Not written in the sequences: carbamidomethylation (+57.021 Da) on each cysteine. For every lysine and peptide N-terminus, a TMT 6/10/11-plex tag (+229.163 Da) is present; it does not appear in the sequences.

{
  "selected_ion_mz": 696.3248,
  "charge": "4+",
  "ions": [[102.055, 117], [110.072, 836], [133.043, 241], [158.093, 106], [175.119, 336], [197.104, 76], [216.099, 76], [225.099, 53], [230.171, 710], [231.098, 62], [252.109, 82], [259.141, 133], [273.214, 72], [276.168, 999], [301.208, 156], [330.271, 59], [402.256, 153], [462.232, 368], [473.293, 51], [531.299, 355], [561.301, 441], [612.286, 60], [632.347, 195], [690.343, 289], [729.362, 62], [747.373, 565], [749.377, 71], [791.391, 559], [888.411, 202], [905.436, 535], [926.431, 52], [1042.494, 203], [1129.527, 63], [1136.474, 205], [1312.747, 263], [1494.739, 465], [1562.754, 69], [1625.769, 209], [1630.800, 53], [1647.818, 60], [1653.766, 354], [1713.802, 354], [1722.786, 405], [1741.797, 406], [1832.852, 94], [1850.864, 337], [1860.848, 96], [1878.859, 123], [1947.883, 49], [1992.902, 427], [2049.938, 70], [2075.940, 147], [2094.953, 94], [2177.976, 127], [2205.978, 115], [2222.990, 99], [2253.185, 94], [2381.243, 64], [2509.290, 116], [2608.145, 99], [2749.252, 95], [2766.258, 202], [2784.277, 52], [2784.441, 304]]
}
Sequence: ATETDCNDKCSHNTEVGETR
Estimated confidence: almost certain, 99%
Molecular formula: C104[13C]8H182N32[15N]2O44S2 | Calculated monoisotopic mass: 2781.2700 Da | Precursor error: +0.0 ppm | Intensity explained: 67% | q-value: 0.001 | Protein's organism: Homo sapiens | Precursor neutral mass: 2781.270 Da | Order not fixed by the main ion series: C6-D8, K9-C10, G17-E18
Peaks accounted for:
- 175.12: y1
- 276.17: y2
- 462.23: y4
- 561.30: y5
- 690.34: y6
- 791.39: y7
- 905.44: y8
- 1042.49: y9
- 1129.53: y10
- 301.21: b1
- 402.26: b2
- 531.30: b3
- 632.35: b4
- 747.37: b5
- 1136.47: b8
- 1653.77: b10
- 158.09: y1-NH3
- 259.14: y2-NH3
- 888.41: y8-NH3
- 729.36: b5-H2O
- 1722.79: b11-H2O
- 2075.94: b14-NH3
- 273.21: a1
- 1625.77: a10
- 197.10: int SH-CO
- 216.10: int NT
- 225.10: int SH
- 231.10: int TE
- 252.11: int HN
- 473.29: int DK
- 102.06: immonium E
- 110.07: immonium H
- 133.04: immonium C(cam)
- 230.17: cleaved tag

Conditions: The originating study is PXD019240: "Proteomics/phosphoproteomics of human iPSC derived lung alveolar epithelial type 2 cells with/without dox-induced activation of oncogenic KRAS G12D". The biological material was derived from Homo sapiens. Sample conditions: strain: iPSC line with NKX2-1 GFP and SFTPC tdTomato reporters; material: iPSC-derived alveolar epithelial type 2 cells; genotype: doxycycline-inducible KRAS G12D in AAVS1; extract: whole proteome; tmt mix: doxycycline vs vehicle. Digestion of the proteins employed trypsin. Analysis was carried out on Q Exactive HF-X. The peak lists were processed by MaxQuant, which moves fragments of known charge to their 1+ m/z.